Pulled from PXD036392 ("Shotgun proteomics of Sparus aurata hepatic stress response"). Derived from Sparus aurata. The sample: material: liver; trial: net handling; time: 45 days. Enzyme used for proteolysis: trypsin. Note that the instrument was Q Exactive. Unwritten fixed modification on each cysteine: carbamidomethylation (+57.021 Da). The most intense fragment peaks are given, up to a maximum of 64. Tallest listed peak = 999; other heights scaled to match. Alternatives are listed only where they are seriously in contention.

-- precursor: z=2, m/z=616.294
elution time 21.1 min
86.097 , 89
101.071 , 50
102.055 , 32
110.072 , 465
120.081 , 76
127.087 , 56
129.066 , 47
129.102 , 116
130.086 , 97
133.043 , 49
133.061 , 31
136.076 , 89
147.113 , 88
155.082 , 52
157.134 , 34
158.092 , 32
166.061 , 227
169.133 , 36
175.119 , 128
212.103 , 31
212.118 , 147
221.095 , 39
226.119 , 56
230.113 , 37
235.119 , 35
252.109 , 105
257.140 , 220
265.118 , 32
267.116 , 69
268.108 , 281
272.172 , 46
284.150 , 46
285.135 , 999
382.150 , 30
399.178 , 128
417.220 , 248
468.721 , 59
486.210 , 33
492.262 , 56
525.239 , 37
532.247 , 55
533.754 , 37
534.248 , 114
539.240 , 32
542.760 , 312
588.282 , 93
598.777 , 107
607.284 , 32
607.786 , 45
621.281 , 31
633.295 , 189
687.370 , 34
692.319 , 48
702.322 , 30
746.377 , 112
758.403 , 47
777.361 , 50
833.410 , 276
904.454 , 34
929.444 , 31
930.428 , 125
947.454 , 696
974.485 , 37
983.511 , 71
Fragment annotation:
285.135 b2
947.454 y8
110.072 immonium H
542.760 y9++
833.410 y7
417.220 y3
257.140 a2
633.295 y5
175.119 y1
399.178 b3
930.428 y8-NH3
534.248 y9-NH3++
746.377 y6
252.109 int HN
86.097 immonium L/I
120.081 immonium F
532.247 y4
101.071 immonium Q
607.786 precursor-NH3++
533.754 y9-H2O++
486.210 b4
158.092 y1-NH3
607.284 precursor-H2O++
929.444 y8-H2O
382.150 b3-NH3
Assignment: FHNSLTDNQR - 99%
Modified residues: none
Elemental formula: C51H78N18O18
Calculated monoisotopic mass: 1230.5741 Da
Intensity explained: 65%
Cleavages seen: 8 of 9
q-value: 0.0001
From protein: Sarcosine dehydrogenase, mitochondrial (SARDH, A0A671WXX2)
Position in protein: 442-451
Species: Sparus aurata
Precursor neutral mass: 1230.573 Da